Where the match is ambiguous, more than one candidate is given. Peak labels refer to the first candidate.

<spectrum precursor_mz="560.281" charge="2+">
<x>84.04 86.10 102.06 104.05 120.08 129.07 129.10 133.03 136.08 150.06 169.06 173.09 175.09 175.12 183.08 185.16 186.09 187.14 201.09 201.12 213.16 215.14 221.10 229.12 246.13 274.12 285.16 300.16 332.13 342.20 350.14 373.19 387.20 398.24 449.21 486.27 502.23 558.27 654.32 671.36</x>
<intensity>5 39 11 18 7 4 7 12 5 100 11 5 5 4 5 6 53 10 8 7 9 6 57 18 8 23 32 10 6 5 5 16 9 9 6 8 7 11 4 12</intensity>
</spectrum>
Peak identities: y1 +M at 150.06 | y2 +A at 221.10 | y3 +E at 350.14 | y4 +V at 449.21 | b2 +GQ at 186.09 | b3 +V at 285.16 | b4 +L at 398.24 | b5 +C(cam) at 558.27 | b6 +I at 671.36 | y3-H2O at 332.13 | b2-NH3 at 169.06 | internal-EA-CO at 173.09 | internal-EA-H2O at 183.08 | internal-VL-CO at 185.16 | internal-EA at 201.09 | internal-VE-CO at 201.12 | internal-VL at 213.16 | internal-VE at 229.12 | internal-LC(cam)-CO at 246.13 | internal-LC(cam) at 274.12 | internal-VEA at 300.16 | internal-IVE at 342.20 | internal-VLC(cam) at 373.19 | internal-LC(cam)I at 387.20 | internal-VLC(cam)I at 486.27 | internal-C(cam)IVE at 502.23 | imm E-H2O at 84.04 | imm L/I at 86.10 | imm E at 102.06 | imm M at 104.05
Proposed sequence: GQVLC(cam)IVEAM
Confidence: 0.99
Elemental formula: C47H82N12O15S2; Bonds covered: 8 of 9; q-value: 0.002; Precursor neutral mass: 1118.547 Da; Order taken from the database: G1-Q2

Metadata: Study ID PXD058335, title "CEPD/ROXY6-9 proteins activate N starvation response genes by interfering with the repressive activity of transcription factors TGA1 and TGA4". Sample source (organism): Arabidopsis thaliana. Experimental condition: strain: Col-0; material: root; treatment: biotin 150 µM, 1 h; extract: streptavidin pull-down of biotinylated proteins. Peptides were generated by digestion with trypsin. The measurements were made on Q Exactive HF. Note that fragments of known charge are reported as if singly charged.